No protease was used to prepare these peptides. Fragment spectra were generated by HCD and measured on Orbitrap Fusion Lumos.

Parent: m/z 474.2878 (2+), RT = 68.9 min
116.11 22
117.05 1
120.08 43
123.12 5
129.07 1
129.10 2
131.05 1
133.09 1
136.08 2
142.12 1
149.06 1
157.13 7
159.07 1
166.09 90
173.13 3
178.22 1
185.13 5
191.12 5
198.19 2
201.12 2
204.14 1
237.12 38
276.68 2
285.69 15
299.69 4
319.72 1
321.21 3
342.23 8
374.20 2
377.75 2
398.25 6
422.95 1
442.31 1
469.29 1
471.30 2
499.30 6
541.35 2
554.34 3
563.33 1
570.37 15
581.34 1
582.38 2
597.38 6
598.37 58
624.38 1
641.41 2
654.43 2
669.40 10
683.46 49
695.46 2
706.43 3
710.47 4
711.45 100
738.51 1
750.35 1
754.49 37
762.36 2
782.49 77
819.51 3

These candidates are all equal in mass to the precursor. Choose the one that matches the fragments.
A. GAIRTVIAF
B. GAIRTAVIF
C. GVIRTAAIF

Best fit: A
The b and y ion matches total 11 for A, 8 for B and 5 for C.

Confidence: firm
Ions assigned: 711.45 is b7, 166.09 is y1, 782.49 is b8, 598.37 is b6, 683.46 is a7, 120.08 is imm(F), 237.12 is y2, 754.49 is a8, 570.37 is a6, 157.13 is int AI-28, 499.30 is b5, 398.25 is b4, 185.13 is int AI, 191.12 is b4-17^2, 299.69 is b6^2, 819.51 is y7, 706.43 is y6, 173.13 is int TV-28, 201.12 is int TV, 471.30 is a5, 581.34 is b6-17, 129.07 is b2